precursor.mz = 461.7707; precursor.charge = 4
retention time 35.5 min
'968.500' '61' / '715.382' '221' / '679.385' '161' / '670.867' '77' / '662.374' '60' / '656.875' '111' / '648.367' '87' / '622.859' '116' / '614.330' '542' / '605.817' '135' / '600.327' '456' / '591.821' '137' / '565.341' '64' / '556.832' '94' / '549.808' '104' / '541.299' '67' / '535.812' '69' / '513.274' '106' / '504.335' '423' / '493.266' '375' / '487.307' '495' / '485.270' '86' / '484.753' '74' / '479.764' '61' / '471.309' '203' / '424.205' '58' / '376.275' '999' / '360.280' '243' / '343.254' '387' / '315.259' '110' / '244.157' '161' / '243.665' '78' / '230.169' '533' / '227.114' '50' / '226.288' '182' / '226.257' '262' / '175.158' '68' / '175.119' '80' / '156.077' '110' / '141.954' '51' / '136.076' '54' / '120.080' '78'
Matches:
#1 (+229.16)-IQEDNRLELQK(+229.16) [99%]
Mods: a TMT 6/10/11-plex tag on the N-terminus and a TMT 6/10/11-plex tag on K11
Monoisotopic mass: 1843.0569 Da
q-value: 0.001
From protein: Splicing factor Cactin (CACTIN, Q8WUQ7)
Order not fixed by the main ion series: N5-R6
Annotation: 230.169: cleaved tag; 244.157: y2-NH3^2; 315.259: a1; 343.254: b1; 376.275: y1; 471.309: b2; 484.753: b6-NH3^2; 487.307: y2-NH3; 493.266: b6^2; 504.335: y2; 513.274: internal-NRLE; 541.299: b7-NH3^2; 549.808: b7^2; 556.832: y7-NH3^2; 565.341: y7^2; 605.817: b8-NH3^2; 614.330: b8^2; 622.859: y8^2; 670.867: b9^2; 715.382: b4; 968.500: b6-NH3

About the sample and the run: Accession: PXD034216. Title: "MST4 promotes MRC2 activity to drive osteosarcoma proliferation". Sampled organism(s): Homo sapiens. Experimental condition: strain: SaOS-2; material: osteosarcoma cells; tmt mix: MST4 overexpression and empty vector control, three replicates each. The sample was digested using trypsin. Fragmentation: HCD; instrument: Orbitrap Fusion.